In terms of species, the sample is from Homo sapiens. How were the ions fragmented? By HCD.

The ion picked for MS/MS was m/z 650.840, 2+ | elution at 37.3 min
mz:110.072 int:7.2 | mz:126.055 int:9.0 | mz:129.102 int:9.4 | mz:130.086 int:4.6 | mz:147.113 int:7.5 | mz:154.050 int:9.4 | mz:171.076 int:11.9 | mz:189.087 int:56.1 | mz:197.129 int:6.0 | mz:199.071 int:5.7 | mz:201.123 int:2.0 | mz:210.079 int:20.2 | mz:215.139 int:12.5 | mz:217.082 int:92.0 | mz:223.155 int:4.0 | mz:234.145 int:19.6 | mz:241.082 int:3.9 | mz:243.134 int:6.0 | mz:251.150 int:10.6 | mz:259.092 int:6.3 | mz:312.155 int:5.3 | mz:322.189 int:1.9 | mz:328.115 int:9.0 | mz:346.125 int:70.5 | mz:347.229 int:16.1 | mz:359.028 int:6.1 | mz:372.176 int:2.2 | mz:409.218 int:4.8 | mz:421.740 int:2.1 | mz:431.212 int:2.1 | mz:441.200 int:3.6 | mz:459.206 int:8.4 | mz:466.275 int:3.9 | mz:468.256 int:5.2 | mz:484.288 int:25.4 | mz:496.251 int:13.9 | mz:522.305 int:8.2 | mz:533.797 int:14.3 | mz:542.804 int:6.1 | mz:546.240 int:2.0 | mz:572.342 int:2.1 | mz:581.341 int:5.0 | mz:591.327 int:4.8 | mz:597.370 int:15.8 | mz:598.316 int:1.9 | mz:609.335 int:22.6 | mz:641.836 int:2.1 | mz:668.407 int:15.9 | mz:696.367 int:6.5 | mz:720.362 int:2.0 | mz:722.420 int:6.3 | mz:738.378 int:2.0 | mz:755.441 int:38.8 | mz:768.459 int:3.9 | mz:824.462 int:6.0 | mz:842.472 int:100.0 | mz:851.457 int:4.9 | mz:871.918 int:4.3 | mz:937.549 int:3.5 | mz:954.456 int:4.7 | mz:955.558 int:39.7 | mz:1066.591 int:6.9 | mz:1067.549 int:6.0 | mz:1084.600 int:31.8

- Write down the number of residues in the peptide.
  The peptide has 12 residues.

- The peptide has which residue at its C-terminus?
  The residue is lysine (K).

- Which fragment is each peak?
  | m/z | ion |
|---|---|
| 110.072 | immonium H |
| 129.102 | y(1)-18 |
| 130.086 | y(1)-17 |
| 147.113 | y(1) |
| 189.087 | a(2) |
| 199.071 | b(2)-18 |
| 201.123 | int LS |
| 215.139 | int EL-28 |
| 217.082 | b(2) |
| 223.155 | int LH-28 |
| 234.145 | y(2) |
| 241.082 | int EE-18 |
| 243.134 | int EL |
| 251.150 | int LH |
| 259.092 | int EE |
| 322.189 | int ALH |
| 328.115 | b(3)-18 |
| 346.125 | b(3) |
| 347.229 | y(3) |
| 372.176 | int EEL |
| 409.218 | int SALH |
| 421.740 | y(8)^2 |
| 431.212 | a(4) |
| 441.200 | b(4)-18 |
| 459.206 | b(4) |
| 466.275 | y(4)-18 |
| 484.288 | y(4) |
| 533.797 | y(10)-18^2 |
| 542.804 | y(10)^2 |
| 546.240 | b(5) |
| 597.370 | y(5) |
| 598.316 | y(11)-18^2 |
| 641.836 | parent-18^2 |
| 668.407 | y(6) |
| 755.441 | y(7) |
| 824.462 | y(8)-18 |
| 842.472 | y(8) |
| 937.549 | y(9)-18 |
| 954.456 | b(9) |
| 955.558 | y(9) |
| 1066.591 | y(10)-18 |
| 1084.600 | y(10) |

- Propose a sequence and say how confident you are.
  SEELSSALHLSK
Match probability: 99%

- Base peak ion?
  Assignment for m/z 842.472: y(8), i.e. the last 8 residues (SSALHLSK), charge 1+.

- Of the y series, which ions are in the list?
  y1, y2, y3, y4, y5, y6, y7, y8, y9 and y10.

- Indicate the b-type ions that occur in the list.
  b2, b3, b4, b5 and b9.

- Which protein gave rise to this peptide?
  N-terminal EF-hand calcium-binding protein 1 (NECAB1, Q8N987), residues 15 to 26.